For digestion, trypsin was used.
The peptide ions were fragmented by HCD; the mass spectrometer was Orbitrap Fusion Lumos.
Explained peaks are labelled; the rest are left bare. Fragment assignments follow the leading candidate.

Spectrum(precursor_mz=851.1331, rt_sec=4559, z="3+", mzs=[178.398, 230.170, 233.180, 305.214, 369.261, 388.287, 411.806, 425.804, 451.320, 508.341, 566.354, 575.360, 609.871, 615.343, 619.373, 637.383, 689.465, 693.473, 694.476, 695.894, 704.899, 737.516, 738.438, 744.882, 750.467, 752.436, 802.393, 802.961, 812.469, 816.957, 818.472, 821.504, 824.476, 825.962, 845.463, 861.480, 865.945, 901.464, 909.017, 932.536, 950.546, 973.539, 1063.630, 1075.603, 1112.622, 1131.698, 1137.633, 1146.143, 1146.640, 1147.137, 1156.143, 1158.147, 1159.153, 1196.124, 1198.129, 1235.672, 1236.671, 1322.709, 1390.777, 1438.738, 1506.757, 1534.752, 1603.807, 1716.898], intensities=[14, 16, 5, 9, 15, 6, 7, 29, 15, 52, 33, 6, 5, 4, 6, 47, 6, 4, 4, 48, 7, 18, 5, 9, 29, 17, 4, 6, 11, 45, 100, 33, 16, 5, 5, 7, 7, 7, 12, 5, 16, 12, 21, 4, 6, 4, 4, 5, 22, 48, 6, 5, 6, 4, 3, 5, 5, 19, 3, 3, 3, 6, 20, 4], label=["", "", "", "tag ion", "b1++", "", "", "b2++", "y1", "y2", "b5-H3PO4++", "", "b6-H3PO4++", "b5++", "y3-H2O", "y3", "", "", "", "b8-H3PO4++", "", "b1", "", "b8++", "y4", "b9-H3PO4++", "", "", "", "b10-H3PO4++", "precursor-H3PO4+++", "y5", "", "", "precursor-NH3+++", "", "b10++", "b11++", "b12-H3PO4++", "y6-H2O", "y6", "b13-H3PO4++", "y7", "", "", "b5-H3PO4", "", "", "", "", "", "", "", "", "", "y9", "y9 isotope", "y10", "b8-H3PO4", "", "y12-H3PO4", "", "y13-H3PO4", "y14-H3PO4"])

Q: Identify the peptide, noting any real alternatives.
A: [TMTpro]-K[TMTpro]LPS[Phospho]DSGDLEALEGK[TMTpro]
Posterior probability: 0.98

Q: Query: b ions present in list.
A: b1, b2, b5, b8, b10 and b11.

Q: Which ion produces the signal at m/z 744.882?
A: m/z 744.882 is labelled b8++, which refers to the first 8 residues (KLPSDSGD), charge 2+.